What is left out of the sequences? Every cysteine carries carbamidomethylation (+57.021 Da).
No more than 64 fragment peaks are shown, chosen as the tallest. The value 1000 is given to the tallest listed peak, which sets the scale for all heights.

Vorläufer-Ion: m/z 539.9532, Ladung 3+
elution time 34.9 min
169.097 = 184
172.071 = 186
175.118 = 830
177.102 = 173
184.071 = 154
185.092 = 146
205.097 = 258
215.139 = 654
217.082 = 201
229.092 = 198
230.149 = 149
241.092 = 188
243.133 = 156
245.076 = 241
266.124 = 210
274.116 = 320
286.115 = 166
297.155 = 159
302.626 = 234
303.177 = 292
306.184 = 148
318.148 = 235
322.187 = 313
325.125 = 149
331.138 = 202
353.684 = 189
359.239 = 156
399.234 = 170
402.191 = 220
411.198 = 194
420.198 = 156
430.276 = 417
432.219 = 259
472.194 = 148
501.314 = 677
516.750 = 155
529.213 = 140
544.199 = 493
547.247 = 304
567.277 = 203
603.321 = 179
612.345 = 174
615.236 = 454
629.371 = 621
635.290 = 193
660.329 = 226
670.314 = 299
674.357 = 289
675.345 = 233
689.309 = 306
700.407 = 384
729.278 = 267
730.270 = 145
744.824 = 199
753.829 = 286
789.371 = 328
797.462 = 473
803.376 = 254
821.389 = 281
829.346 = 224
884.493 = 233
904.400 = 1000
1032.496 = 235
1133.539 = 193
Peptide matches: {"PGQHQSVSPAQAAAIR": "99%"}
PTMs: none | Calculated monoisotopic mass: 1616.8383 Da | Precursor error: -0.3 ppm | Bonds covered: 10 of 15 | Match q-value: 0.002 | Order not fixed by the main ion series: P1-H4, Q5-S6, A14-I15
Interpreted peaks:
175.118	y1
297.155	PAQ internal
318.148	b6(2+)
359.239	y3
399.234	y8(2+)
402.191	b4-H2O
411.198	b8(2+)
420.198	b4
430.276	y4
501.314	y5
612.345	y6-NH3
629.371	y6
635.290	b6
700.407	y7
797.462	y8
803.376	b8-H2O
821.389	b8
884.493	y9

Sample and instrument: Species in the dataset: Homo sapiens and Doryteuthis pealeii. Enzyme: trypsin. Acquisition details: instrument Orbitrap Exploris 480, fragmentation HCD.